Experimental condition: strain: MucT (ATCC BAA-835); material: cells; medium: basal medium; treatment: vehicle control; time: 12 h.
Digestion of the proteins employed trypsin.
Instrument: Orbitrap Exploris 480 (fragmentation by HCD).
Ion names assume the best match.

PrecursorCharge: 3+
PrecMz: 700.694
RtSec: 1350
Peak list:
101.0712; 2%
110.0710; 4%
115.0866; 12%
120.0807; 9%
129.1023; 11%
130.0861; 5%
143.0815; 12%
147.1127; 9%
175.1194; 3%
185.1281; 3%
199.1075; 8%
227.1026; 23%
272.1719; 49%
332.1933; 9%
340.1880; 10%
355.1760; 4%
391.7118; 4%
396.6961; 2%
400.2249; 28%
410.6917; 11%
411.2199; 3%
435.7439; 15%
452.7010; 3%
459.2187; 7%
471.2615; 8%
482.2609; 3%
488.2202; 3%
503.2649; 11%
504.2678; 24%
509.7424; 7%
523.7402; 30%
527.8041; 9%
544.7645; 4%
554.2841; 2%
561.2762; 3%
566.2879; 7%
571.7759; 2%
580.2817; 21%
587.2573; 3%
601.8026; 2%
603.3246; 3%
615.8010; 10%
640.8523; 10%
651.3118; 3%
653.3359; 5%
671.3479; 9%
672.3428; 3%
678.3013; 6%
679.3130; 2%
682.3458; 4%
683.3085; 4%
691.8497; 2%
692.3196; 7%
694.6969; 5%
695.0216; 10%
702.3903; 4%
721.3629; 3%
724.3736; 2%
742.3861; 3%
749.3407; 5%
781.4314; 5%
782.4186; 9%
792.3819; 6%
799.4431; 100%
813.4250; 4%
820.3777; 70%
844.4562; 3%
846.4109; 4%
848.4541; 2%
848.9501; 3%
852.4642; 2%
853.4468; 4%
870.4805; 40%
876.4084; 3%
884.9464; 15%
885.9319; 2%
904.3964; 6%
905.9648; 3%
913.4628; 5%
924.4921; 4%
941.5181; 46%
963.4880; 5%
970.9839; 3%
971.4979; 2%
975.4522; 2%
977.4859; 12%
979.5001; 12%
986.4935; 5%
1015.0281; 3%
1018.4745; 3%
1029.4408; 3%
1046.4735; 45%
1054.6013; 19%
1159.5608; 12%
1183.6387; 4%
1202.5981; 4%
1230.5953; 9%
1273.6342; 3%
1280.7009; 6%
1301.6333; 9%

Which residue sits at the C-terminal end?
K (lysine).

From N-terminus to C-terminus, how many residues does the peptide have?
Residues: 19.

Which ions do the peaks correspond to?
{"147.1127": "y1", "332.1933": "y3", "603.3246": "y5", "702.3903": "y6", "799.4431": "y7", "400.2249": "y7 2+", "870.4805": "y8", "435.7439": "y8 2+", "941.5181": "y9", "471.2615": "y9 2+", "1054.6013": "y10", "527.8041": "y10 2+", "1183.6387": "y11", "1280.7009": "y12", "640.8523": "y12 2+", "848.4541": "y15 2+", "905.9648": "y16 2+", "979.5001": "y17 2+", "653.3359": "y17 3+", "1015.0281": "y18 2+", "143.0815": "b2", "561.2762": "b5", "692.3196": "b6", "820.3777": "b7", "410.6917": "b7 2+", "459.2187": "b8 2+", "1046.4735": "b9", "523.7402": "b9 2+", "1159.5608": "b10", "580.2817": "b10 2+", "1230.5953": "b11", "615.8010": "b11 2+", "1301.6333": "b12", "884.9464": "b16 2+", "913.4628": "b17 2+", "977.4859": "b18 2+", "129.1023": "y1-H2O", "130.0861": "y1-NH3", "781.4314": "y7-H2O", "782.4186": "y7-NH3", "391.7118": "y7-NH3 2+", "852.4642": "y8-H2O", "853.4468": "y8-NH3", "924.4921": "y9-NH3", "970.9839": "y17-NH3 2+", "1029.4408": "b9-NH3", "115.0866": "a2", "792.3819": "a7", "1018.4745": "a9", "1202.5981": "a11", "1273.6342": "a12", "694.6969": "precursor-H2O 3+", "695.0216": "precursor-NH3 3+", "185.1281": "internal LA", "199.1075": "internal PE-CO", "227.1026": "internal PE", "340.1880": "internal PEL", "482.2609": "internal PELAA", "101.0712": "immonium Q", "120.0807": "immonium F", "848.9501": "y15 2+ M+1"}

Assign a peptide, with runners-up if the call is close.
AAFDRMQPELAAPVRDGQK, firm